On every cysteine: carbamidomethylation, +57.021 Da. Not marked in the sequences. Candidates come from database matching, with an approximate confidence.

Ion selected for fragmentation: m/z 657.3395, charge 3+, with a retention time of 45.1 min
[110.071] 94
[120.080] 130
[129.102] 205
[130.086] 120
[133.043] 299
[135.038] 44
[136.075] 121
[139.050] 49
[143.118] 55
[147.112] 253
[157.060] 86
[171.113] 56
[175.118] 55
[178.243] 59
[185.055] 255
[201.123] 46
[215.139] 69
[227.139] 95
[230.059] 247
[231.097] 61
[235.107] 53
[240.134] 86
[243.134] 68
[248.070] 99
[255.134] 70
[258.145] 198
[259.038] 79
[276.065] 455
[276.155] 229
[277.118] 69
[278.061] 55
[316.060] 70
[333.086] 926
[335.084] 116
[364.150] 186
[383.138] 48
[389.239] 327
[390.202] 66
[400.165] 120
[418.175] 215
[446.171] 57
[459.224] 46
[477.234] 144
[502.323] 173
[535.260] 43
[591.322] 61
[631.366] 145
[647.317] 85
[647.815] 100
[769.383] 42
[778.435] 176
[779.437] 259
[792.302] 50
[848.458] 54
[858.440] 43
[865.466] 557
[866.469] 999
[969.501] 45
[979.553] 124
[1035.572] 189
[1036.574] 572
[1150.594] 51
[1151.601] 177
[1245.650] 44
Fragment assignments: y1 +K = 147.11, y2 +E = 276.16, y3 +L = 389.24, y6 +HDQ = 769.38, y8 +SL = 969.50, y10 +YL = 1245.65, y14++ = 858.44, b2 +[Delta:H(2)C(2)]-VE = 255.13, y1-H2O = 129.10, y1-NH3 = 130.09, y2-H2O = 258.15, a2 = 227.14, imm H = 110.07, imm F = 120.08, imm Y = 136.08
Sequences that fit:
#1 [Delta:H(2)C(2)]-VEFSHVYLSLHDQLEK | 40%

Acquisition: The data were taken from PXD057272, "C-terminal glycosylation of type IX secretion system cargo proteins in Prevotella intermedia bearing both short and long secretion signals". Organism of origin: Prevotella intermedia ATCC 25611 = DSM 20706. Conditions of this sample: strain: ATCC 25611; medium: brain-heart infusion and tryptic soy broth with hemin, vitamin K and cysteine; time: 24 h growth. Proteolytic enzyme: trypsin. Instrument | Orbitrap Fusion Lumos.